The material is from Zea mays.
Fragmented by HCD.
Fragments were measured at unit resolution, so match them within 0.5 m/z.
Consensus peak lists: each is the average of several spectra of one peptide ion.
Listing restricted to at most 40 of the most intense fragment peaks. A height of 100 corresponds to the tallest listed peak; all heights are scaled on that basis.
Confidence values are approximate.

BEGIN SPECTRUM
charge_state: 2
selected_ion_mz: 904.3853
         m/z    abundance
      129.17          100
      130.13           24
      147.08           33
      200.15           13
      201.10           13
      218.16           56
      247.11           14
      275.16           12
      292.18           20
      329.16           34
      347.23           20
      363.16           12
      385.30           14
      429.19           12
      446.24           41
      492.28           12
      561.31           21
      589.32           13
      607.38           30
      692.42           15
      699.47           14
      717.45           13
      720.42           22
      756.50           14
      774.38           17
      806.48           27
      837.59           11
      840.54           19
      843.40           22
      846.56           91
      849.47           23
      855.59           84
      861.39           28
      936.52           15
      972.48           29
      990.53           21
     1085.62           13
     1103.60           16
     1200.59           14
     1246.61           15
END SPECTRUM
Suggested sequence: KYAEDIESGSS(ph)DVEAK
Confidence in the match: 50%
Competing matches: KYAEDIESGS(ph)SDVEAK 40%; KYAEDIES(ph)GSSDVEAK 10%
Same sequence; the site is what is uncertain.
Fragment annotation (top candidate): 129.17 y1-H2O; 147.08 y1; 200.15 y2-H2O; 201.10 y2-NH3; 218.16 y2; 275.16 b2-NH3; 292.18 b2; 329.16 y3-H2O; 347.23 y3; 363.16 b3; 429.19 y4-NH3; 446.24 y4; 492.28 b4; 561.31 y5; 589.32 b5-H2O; 607.38 b5; 692.42 a6; 717.45 y7-H3PO4; 720.42 b6; 774.38 y8-H3PO4; 840.54 y15 2+; 849.47 b7; 855.59 parent-H3PO4 2+; 861.39 y9-H3PO4; 936.52 b8; 990.53 y10-H3PO4; 1103.60 y11-H3PO4